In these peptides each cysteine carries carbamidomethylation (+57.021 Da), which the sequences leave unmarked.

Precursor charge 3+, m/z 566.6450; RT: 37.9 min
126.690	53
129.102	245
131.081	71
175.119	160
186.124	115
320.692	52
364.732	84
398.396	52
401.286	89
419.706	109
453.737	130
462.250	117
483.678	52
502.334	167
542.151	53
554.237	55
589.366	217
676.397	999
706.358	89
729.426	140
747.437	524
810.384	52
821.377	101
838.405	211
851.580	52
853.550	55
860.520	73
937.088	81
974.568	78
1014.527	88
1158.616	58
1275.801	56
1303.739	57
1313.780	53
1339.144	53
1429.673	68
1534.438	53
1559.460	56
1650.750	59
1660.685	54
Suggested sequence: LKHEDTNLASSTLLR (0.65) / LKHEDTNLASSTIIR (0.35)
Marked peaks for the leading candidate: 175.119 (y1+), 401.286 (y3+), 502.334 (y4+), 589.366 (y5+), 676.397 (y6+), 747.437 (y7+), 860.520 (y8+), 974.568 (y9+), 838.405 (b7+), 419.706 (b7++), 729.426 (y7-H2O+), 706.358 (b6-H2O+), 821.377 (b7-NH3+)

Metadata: Source species: Homo sapiens. Recorded for this sample: clinical group: histologically normal; time: adult; material: colon; extract: basic reversed-phase peptide fractionation; method: basic reversed-phase fractionation, LTQ Orbitrap Elite; fraction: 10. The peptides result from digestion with trypsin. Fragmentation was carried out by HCD.